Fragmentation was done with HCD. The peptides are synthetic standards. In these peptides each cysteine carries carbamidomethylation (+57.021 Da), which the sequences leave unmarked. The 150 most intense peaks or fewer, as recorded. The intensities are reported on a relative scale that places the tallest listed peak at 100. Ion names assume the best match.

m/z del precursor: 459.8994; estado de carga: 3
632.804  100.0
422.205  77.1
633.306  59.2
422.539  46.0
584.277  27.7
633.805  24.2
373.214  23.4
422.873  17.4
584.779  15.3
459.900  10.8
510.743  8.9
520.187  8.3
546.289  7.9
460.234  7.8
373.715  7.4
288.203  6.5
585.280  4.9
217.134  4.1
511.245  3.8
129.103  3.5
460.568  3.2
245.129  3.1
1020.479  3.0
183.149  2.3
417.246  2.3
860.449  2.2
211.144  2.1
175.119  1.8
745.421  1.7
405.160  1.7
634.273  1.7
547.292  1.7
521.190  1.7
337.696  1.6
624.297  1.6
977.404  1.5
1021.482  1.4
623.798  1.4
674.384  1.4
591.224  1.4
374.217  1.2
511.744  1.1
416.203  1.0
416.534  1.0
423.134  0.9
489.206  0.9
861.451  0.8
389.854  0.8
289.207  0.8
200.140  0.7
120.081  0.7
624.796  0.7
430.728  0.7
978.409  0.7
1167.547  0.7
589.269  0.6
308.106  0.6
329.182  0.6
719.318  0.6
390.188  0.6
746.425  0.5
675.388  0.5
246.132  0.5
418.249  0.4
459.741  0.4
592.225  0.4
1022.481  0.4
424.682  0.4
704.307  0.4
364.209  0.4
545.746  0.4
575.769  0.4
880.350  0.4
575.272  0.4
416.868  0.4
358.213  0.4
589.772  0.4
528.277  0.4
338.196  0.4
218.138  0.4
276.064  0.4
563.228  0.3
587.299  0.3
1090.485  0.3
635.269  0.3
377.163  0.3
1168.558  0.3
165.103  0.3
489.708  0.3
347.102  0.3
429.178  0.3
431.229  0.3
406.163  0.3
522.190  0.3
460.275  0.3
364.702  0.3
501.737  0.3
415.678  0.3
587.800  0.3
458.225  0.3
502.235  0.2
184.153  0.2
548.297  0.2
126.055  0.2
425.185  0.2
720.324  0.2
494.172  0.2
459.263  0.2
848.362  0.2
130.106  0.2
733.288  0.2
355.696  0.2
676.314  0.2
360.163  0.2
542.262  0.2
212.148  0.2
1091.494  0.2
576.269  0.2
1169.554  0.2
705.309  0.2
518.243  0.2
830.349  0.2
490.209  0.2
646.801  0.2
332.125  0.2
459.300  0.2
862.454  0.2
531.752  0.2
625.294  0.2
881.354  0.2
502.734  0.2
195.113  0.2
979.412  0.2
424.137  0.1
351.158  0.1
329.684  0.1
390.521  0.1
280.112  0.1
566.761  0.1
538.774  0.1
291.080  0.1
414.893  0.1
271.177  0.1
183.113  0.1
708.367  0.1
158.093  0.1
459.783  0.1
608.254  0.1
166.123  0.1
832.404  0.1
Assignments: 632.804 y(10)++, 422.205 y(10)+++, 633.306 y(10)++ isotope, 422.539 y(10)+++ isotope, 584.277 y(9)++, 633.805 y(10)++ 2nd isotope, 373.214 y(6)++, 422.873 y(10)+++ 2nd isotope, 584.779 y(9)++ isotope, 459.900 parent+++, 510.743 y(8)++, 520.187 internal PFCD, 546.289 y(4), 460.234 parent+++ isotope, 373.715 y(6)++ isotope, 288.203 y(2), 585.280 y(9)++ 2nd isotope, 217.134 internal PF-CO, 511.245 y(8)++ isotope, 460.568 parent+++ 2nd isotope, 245.129 internal PF, 1020.479 y(8), 183.149 a(2), 417.246 y(3), 860.449 y(7), 211.144 b(2), 175.119 y(1), 745.421 y(6), 405.160 internal PFC, 547.292 y(4) isotope, 521.190 internal PFCD isotope, 337.696 y(5)++, 624.297 y(10)-H2O++ isotope, 1021.482 y(8) isotope, 623.798 y(10)-H2O++, 674.384 y(5), 591.224 internal PFCDA, 374.217 y(6)++ 2nd isotope, 511.744 y(8)++ 2nd isotope, 423.134 internal FCD, 861.451 y(7) isotope, 389.854 y(9)+++, 289.207 y(2) isotope, 200.140 internal AK, 120.081 imm(F), 624.796 y(10)-H2O++ 2nd isotope, 430.728 y(7)++, 1167.547 y(9), 308.106 internal FC, 329.182 y(5)-NH3++, 719.318 internal PFCDAK, 390.188 y(9)+++ isotope, 746.425 y(6) isotope, 675.388 y(5) isotope, 246.132 internal PF isotope, 418.249 y(3) isotope, 592.225 internal PFCDA isotope, 1022.481 y(8) 2nd isotope, 704.307 b(6), 364.209 y(6)-H2O++, 545.746 b(9)++, 575.769 y(9)-NH3++, 575.272 y(9)-H2O++, 358.213 b(3), 528.277 y(4)-H2O, 338.196 y(5)++ isotope, 218.138 internal PF-CO isotope, 276.064 internal CD, 1090.485 b(9), 1168.558 y(9) isotope, 347.102 internal CDA, 431.229 y(7)++ isotope, 406.163 internal PFC isotope, 522.190 internal PFCD 2nd isotope, 364.702 y(6)-NH3++, 501.737 y(8)-H2O++, 458.225 internal AKEE, 502.235 y(8)-H2O++ isotope, 184.153 a(2) isotope, 548.297 y(4) 2nd isotope, 720.324 internal PFCDAK isotope, 494.172 internal FCDA, 676.314 a(6), 212.148 b(2) isotope, 1091.494 b(9) isotope, 576.269 y(9)-NH3++ isotope, 1169.554 y(9) 2nd isotope, 705.309 b(6) isotope, 518.243 b(4), 862.454 y(7) 2nd isotope, 625.294 y(10)-H2O++ 3rd isotope, 502.734 y(8)-H2O++ 2nd isotope, 424.137 internal FCD isotope, 329.684 y(5)-NH3++ isotope, 390.521 y(9)+++ 2nd isotope, 280.112 internal FC-CO, 271.177 y(2)-NH3, 158.093 y(1)-NH3, 832.404 b(7)
ID: IPFCDAKEEIR
Match probability: 99%
Could also be: none
Error: +0.4 ppm | Explained intensity: 96% | Bonds covered: 10 of 10 | Precursor neutral mass: 1376.676 Da | Residues whose order the peaks leave open: none